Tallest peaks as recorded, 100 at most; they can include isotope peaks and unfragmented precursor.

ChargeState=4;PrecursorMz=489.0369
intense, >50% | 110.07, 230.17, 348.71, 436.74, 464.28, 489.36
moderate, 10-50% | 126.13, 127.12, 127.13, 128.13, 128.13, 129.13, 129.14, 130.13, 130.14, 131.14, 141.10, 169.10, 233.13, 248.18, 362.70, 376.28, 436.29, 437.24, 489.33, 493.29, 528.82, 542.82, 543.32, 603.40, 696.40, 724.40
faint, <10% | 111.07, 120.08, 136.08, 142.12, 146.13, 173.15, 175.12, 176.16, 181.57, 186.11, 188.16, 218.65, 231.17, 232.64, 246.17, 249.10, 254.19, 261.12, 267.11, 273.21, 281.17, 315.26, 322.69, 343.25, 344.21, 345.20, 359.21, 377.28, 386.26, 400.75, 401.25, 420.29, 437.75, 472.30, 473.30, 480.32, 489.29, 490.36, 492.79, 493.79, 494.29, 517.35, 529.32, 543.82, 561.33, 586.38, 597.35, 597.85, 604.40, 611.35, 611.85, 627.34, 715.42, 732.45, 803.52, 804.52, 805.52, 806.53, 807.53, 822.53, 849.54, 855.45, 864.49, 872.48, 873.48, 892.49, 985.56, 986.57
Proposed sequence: [+229.1629]-NGSRLDIVHENLK[+229.1629] (confidence 0.99)
Modified residues: a TMT 6/10/11-plex tag on the N-terminus and a TMT 6/10/11-plex tag on K13 | Formula: C79[13C]8H147N23[15N]2O25 | Monoisotopic mass: 1952.1209 Da | Mass error: -1.2 ppm | Explained intensity: 50% | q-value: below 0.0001 | Protein: Cyclin-dependent kinase 17 (Cdk17, Q8K0D0) | Residues: 90-102 | Taxon: Mus musculus | Precursor neutral mass: 1952.118 Da | Order taken from the database: G2-R4, L5-D6, N11-L12
Peak annotations:
110.07 imm H
111.07 imm H M+1
126.13 reporter
127.12 reporter
127.13 reporter
128.13 reporter
128.13 reporter
129.13 reporter
129.14 reporter
130.13 reporter
130.14 reporter
131.14 reporter
230.17 whole tag
231.17 whole tag M+1
322.69 b4^2
344.21 b1
376.28 y1
377.28 y1 M+1
436.74 b6^2
437.24 b6^2 M+1
437.75 b6^2 M+2
493.29 b7^2
493.79 b7^2 M+1
494.29 b7^2 M+2
542.82 b8^2
543.32 b8^2 M+1
543.82 b8^2 M+2
586.38 y3-17
603.40 y3
604.40 y3 M+1
611.35 b9^2
611.85 b9^2 M+1
627.34 b4-17
715.42 y4-17
732.45 y4
855.45 b6-17
872.48 b6
873.48 b6 M+1
985.56 b7
986.57 b7 M+1

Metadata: The material is from Mus musculus. Conditions of this sample: strain: C57BL/6J background; material: hippocampus; time: postnatal day 20; extract: total proteome (phospho-enrichment flow-through), high-pH reversed-phase fraction; tmt mix: 5 control and 5 Ndr1/2 double knockout hippocampi; fraction: high-pH fraction 4. Proteins were proteolysed with trypsin. Fragmentation by HCD; spectra measured on Orbitrap Eclipse.